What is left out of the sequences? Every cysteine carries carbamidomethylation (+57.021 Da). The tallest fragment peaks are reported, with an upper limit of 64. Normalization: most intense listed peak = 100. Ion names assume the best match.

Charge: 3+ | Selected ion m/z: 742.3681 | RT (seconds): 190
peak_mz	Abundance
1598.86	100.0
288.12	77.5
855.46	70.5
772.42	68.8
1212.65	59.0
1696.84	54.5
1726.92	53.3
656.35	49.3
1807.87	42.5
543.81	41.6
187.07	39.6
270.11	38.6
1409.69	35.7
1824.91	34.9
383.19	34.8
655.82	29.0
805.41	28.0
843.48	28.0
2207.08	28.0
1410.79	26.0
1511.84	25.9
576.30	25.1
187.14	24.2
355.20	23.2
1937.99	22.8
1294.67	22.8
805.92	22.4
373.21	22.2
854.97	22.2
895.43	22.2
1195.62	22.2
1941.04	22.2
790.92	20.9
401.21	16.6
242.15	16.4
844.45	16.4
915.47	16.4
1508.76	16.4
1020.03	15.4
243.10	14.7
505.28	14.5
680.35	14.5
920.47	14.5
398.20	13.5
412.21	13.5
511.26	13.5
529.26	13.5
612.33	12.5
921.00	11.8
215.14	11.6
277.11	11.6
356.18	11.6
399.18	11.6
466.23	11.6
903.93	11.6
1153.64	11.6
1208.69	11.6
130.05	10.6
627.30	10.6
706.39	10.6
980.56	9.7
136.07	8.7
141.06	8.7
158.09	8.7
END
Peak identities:
* 505.28 = y4
* 576.30 = y5
* 772.42 = y7
* 843.48 = y8
* 543.81 = y10 2+
* 627.30 = y11 2+
* 655.82 = y12 2+
* 1409.69 = y13
* 1508.76 = y14
* 805.41 = y15 2+
* 1696.84 = y16
* 1824.91 = y17
* 1937.99 = y18
* 1020.03 = y19 2+
* 680.35 = y19 3+
* 187.07 = b2
* 288.12 = b3
* 401.21 = b4
* 529.26 = b5
* 915.47 = b9
* 158.09 = y1-NH3
* 1212.65 = y12-H3PO4
* 656.35 = y13-H3PO4 2+
* 1410.79 = y14-H3PO4
* 1511.84 = y15-H3PO4
* 1598.86 = y16-H3PO4
* 1726.92 = y17-H3PO4
* 1807.87 = y17-NH3
* 903.93 = y17-H2O 2+
* 1941.04 = y19-H3PO4
* 270.11 = b3-H2O
* 383.19 = b4-H2O
* 373.21 = a4
* 215.14 = internal TL
Likeliest peptide: GETLQSTVVGS(ph)SRAPVATQTR (0.95)
PTMs: phosphorylation on S11
Formula: C88H154N29O36P
Theoretical neutral mass: 2224.0849 Da
Matched intensity: 68%
Measured neutral mass: 2224.082 Da

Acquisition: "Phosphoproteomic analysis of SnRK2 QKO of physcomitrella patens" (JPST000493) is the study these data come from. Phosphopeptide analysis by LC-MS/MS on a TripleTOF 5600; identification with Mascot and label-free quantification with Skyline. The sample: organism: Physcomitrella patens. The sample was digested using trypsin. Recorded on TripleTOF 5600.